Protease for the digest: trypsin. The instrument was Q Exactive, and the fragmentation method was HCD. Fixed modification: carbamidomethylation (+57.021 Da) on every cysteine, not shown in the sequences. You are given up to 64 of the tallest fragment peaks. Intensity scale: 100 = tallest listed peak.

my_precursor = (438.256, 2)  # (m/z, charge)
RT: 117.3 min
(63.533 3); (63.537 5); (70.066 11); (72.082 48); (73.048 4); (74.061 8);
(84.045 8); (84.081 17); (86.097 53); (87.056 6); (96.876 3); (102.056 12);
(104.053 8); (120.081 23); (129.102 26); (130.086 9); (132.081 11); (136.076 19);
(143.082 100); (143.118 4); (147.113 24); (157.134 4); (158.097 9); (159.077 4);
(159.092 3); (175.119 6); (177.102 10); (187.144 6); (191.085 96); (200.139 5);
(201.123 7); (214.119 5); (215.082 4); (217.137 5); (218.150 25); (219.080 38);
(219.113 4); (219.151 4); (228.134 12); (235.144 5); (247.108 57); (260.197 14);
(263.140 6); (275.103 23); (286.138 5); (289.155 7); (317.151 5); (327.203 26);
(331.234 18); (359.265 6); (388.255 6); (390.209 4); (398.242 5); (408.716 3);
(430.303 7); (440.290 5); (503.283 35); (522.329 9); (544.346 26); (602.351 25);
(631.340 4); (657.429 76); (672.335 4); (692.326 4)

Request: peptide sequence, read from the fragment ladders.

The precursor ion (m/z 438.256, charge 2+) has a neutral mass of 874.497 Da.

With water plus a proton (19.018) as the starting point, the y ladder from the C-terminus reads:
y1 147.113: +128.095 = K
y2 218.150: +71.037 = A
y3 331.234: +113.084 = L/I
y4 430.303: +99.069 = V
y5 544.346: +114.043 = N
y6 657.429: +113.083 = L/I
What is left from the last y ion to MH+: 218.08 = maybe A + M(+15.99), or M + S; order not shown

Partial sequence: [218.08]LNVLAK. Each L may be isoleucine.

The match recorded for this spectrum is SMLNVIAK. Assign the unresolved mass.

218.08: SM, 218.073 by calculation
Total: 874.495 Da calculated, 874.497 Da from the precursor.

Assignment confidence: almost certain
Matched peaks: 147.11 y1+ | 218.15 y2+ | 331.23 y3+ | 430.30 y4+ | 544.35 y5+ | 657.43 y6+ | 219.08 b2+ | 129.10 y1-H2O+ | 130.09 y1-NH3+ | 200.14 y2-H2O+ | 201.12 y2-NH3+ | 191.09 a2+ | 214.12 internal-NV | 228.13 internal-LN | 327.20 internal-LNV | 398.24 internal-NVIA | 440.29 internal-LNVI | 72.08 imm(V) | 84.08 imm(K-NH3) | 86.10 imm(L/I) | 87.06 imm(N) | 104.05 imm(M) | 219.15 y2+ isotope